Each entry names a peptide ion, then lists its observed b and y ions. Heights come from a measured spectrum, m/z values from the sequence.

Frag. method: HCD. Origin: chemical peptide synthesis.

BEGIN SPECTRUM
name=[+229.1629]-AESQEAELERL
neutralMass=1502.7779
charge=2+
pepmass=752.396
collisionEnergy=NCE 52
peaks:
132.102 = 50 (y_1)
288.203 = 380 (y_2)
301.207 = 759 (b_1)
417.246 = 440 (y_3)
430.250 = 969 (b_2)
517.282 = 659 (b_3)
530.330 = 100 (y_4)
645.341 = 889 (b_4)
730.409 = 120 (y_6)
774.383 = 999 (b_5)
845.420 = 290 (b_6)
974.463 = 140 (b_7)
END SPECTRUM

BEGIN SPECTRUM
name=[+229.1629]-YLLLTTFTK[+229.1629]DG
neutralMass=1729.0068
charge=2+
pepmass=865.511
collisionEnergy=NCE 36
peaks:
393.234 = 999 (b_1)
506.318 = 959 (b_2)
548.324 = 220 (y_3)
619.402 = 879 (b_3)
649.372 = 270 (y_4)
732.486 = 440 (b_4)
770.481 = 90 (b_9++)
796.440 = 230 (y_5)
827.995 = 260 (b_10++)
833.533 = 190 (b_5)
897.488 = 260 (y_6)
934.581 = 60 (b_6)
998.536 = 390 (y_7)
1081.650 = 40 (b_7)
1111.620 = 290 (y_8)
1182.697 = 40 (b_8)
1224.704 = 210 (y_9)
1337.788 = 140 (y_10)
END SPECTRUM

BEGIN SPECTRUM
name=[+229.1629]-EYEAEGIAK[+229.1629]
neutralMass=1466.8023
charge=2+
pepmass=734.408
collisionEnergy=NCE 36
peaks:
359.213 = 999 (b_1)
376.276 = 749 (y_1)
447.313 = 849 (y_2)
522.276 = 529 (b_2)
560.397 = 210 (y_3)
617.418 = 999 (y_4)
651.319 = 949 (b_3)
722.356 = 509 (b_4)
746.461 = 390 (y_5)
817.498 = 739 (y_6)
851.398 = 719 (b_5)
908.420 = 839 (b_6)
946.541 = 360 (y_7)
1021.504 = 719 (b_7)
1092.541 = 460 (b_8)
1109.604 = 619 (y_8)
END SPECTRUM

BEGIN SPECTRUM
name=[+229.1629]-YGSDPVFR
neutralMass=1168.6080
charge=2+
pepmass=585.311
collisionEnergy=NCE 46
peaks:
175.119 = 549 (y_1)
322.187 = 90 (y_2)
393.234 = 110 (b_1)
421.256 = 30 (y_3)
450.255 = 80 (b_2)
518.309 = 999 (y_4)
537.287 = 130 (b_3)
652.314 = 689 (b_4)
749.367 = 50 (b_5)
777.389 = 10 (y_7)
848.435 = 20 (b_6)
END SPECTRUM

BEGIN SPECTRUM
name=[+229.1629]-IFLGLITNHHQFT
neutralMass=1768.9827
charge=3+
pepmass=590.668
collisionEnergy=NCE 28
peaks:
120.066 = 60 (y_1)
267.134 = 150 (y_2)
343.254 = 60 (b_1)
392.180 = 20 (y_6++)
395.193 = 30 (y_3)
442.704 = 100 (y_7++)
490.323 = 180 (b_2)
499.246 = 90 (y_8++)
532.251 = 100 (y_4)
555.788 = 20 (y_9++)
584.299 = 20 (y_10++)
603.407 = 90 (b_3)
619.877 = 120 (b_9++)
660.428 = 919 (b_4)
669.310 = 90 (y_5)
688.406 = 400 (b_10++)
752.435 = 460 (b_11++)
773.512 = 999 (b_5)
783.353 = 120 (y_6)
825.970 = 50 (b_12++)
884.401 = 410 (y_7)
886.596 = 150 (b_6)
987.644 = 30 (b_7)
997.485 = 140 (y_8)
1101.687 = 50 (b_8)
1110.569 = 10 (y_9)
1167.591 = 30 (y_10)
1238.746 = 60 (b_9)
END SPECTRUM

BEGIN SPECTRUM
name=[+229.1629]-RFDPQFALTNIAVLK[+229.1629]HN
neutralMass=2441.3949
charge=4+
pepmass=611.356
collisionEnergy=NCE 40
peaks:
133.061 = 20 (y_1)
193.639 = 30 (b_1++)
270.120 = 150 (y_2)
314.192 = 10 (y_3++)
324.687 = 999 (b_3++)
370.734 = 30 (y_4++)
420.269 = 20 (y_5++)
437.243 = 100 (b_5++)
455.787 = 20 (y_6++)
510.777 = 160 (b_6++)
546.295 = 300 (b_7++)
602.837 = 280 (b_8++)
627.378 = 140 (y_3)
648.367 = 310 (b_3)
653.361 = 190 (b_9++)
710.383 = 450 (b_10++)
740.462 = 120 (y_4)
766.925 = 70 (b_11++)
802.443 = 40 (b_12++)
839.530 = 80 (y_5)
873.478 = 30 (b_5)
910.567 = 80 (y_6)
1020.546 = 20 (b_6)
1023.651 = 30 (y_7)
1091.583 = 20 (b_7)
END SPECTRUM

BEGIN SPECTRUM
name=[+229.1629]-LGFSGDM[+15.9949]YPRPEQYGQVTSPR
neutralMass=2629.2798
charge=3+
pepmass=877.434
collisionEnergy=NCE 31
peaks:
175.119 = 97 (y_1)
272.172 = 73 (y_2)
343.254 = 292 (b_1)
359.204 = 73 (y_3)
400.276 = 73 (b_2)
460.251 = 49 (y_4)
547.344 = 97 (b_3)
631.312 = 73 (y_11++)
634.376 = 49 (b_4)
685.342 = 122 (b_10++)
691.398 = 24 (b_5)
744.400 = 97 (y_7)
757.889 = 171 (y_13++)
798.390 = 97 (b_12++)
806.425 = 999 (b_6)
839.421 = 73 (y_14++)
862.419 = 97 (b_13++)
907.463 = 73 (y_8)
912.939 = 682 (y_15++)
943.951 = 49 (b_14++)
953.460 = 97 (b_7)
972.462 = 24 (b_15++)
998.963 = 24 (y_17++)
1035.522 = 171 (y_9)
1036.491 = 171 (b_16++)
1042.479 = 73 (y_18++)
1086.025 = 49 (b_17++)
1116.013 = 24 (y_19++)
1116.523 = 146 (b_8)
1136.549 = 49 (b_18++)
1144.524 = 195 (y_20++)
1180.065 = 97 (b_19++)
1228.591 = 49 (b_20++)
1261.617 = 341 (y_11)
END SPECTRUM

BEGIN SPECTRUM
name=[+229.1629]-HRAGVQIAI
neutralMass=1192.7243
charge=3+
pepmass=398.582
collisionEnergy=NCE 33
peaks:
132.102 = 120 (y_1)
203.139 = 40 (y_2)
375.732 = 100 (b_5++)
439.762 = 999 (b_6++)
496.304 = 220 (b_7++)
531.822 = 90 (b_8++)
750.457 = 20 (b_5)
878.516 = 60 (b_6)
END SPECTRUM

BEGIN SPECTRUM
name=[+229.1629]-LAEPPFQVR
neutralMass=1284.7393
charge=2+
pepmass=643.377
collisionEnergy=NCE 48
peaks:
175.119 = 689 (y_1)
274.187 = 130 (y_2)
343.254 = 759 (b_1)
402.246 = 60 (y_3)
414.291 = 599 (b_2)
472.253 = 80 (y_8++)
543.334 = 999 (b_3)
549.314 = 30 (y_4)
640.387 = 150 (b_4)
646.367 = 80 (y_5)
743.420 = 410 (y_6)
884.508 = 10 (b_6)
943.500 = 30 (y_8)
END SPECTRUM

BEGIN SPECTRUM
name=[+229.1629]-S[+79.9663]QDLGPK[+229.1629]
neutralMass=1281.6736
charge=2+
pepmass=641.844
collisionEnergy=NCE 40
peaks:
376.276 = 410 (y_1)
397.169 = 220 (b_1)
473.328 = 959 (y_2)
530.350 = 999 (y_3)
640.254 = 310 (b_3)
643.434 = 919 (y_4)
753.338 = 110 (b_4)
758.461 = 160 (y_5)
886.520 = 130 (y_6)
END SPECTRUM

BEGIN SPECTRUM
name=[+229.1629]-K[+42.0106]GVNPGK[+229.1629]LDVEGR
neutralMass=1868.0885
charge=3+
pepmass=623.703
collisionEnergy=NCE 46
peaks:
175.119 = 440 (y_1)
200.642 = 60 (b_1++)
232.140 = 999 (y_2)
361.183 = 90 (y_3)
400.276 = 509 (b_1)
457.297 = 579 (b_2)
460.251 = 799 (y_4)
556.366 = 250 (b_3)
575.278 = 110 (y_5)
591.374 = 60 (b_7++)
600.351 = 50 (y_9++)
670.409 = 430 (b_4)
688.362 = 70 (y_6)
705.429 = 100 (b_9++)
735.417 = 20 (y_12++)
824.483 = 40 (b_6)
847.996 = 20 (b_12++)
1199.695 = 50 (y_9)
1313.737 = 40 (y_10)
END SPECTRUM

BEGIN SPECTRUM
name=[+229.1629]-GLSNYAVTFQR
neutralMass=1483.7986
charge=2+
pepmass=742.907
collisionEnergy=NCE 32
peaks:
175.119 = 999 (y_1)
287.192 = 380 (b_1)
303.178 = 110 (y_2)
400.276 = 400 (b_2)
450.246 = 130 (y_3)
487.308 = 160 (b_3)
551.294 = 180 (y_4)
601.351 = 420 (b_4)
650.362 = 90 (y_5)
721.399 = 589 (y_6)
764.414 = 519 (b_5)
835.451 = 989 (b_6)
884.462 = 170 (y_7)
934.520 = 679 (b_7)
998.505 = 170 (y_8)
1035.567 = 390 (b_8)
1085.537 = 490 (y_9)
1182.636 = 120 (b_9)
1198.621 = 130 (y_10)
1310.694 = 300 (b_10)
END SPECTRUM

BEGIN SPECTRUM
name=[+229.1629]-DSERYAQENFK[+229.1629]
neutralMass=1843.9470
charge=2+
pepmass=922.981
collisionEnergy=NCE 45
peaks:
345.197 = 999 (b_1)
376.276 = 771 (y_1)
432.229 = 423 (b_2)
523.344 = 369 (y_2)
561.272 = 586 (b_3)
637.387 = 217 (y_3)
717.373 = 271 (b_4)
735.347 = 54 (b_10++)
750.886 = 87 (y_10++)
766.430 = 119 (y_4)
880.436 = 54 (b_5)
894.488 = 65 (y_5)
951.473 = 228 (b_6)
965.525 = 119 (y_6)
1128.589 = 130 (y_7)
1208.574 = 109 (b_8)
1322.617 = 65 (b_9)
END SPECTRUM

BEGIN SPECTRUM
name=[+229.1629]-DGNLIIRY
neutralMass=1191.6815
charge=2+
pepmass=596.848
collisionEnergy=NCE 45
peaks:
182.081 = 30 (y_1)
338.182 = 90 (y_2)
345.197 = 170 (b_1)
402.219 = 80 (b_2)
451.266 = 50 (y_3)
506.311 = 30 (b_7++)
516.262 = 999 (b_3)
564.350 = 40 (y_4)
629.346 = 919 (b_4)
677.434 = 30 (y_5)
742.430 = 300 (b_5)
791.477 = 10 (y_6)
848.499 = 240 (y_7)
855.514 = 60 (b_6)
END SPECTRUM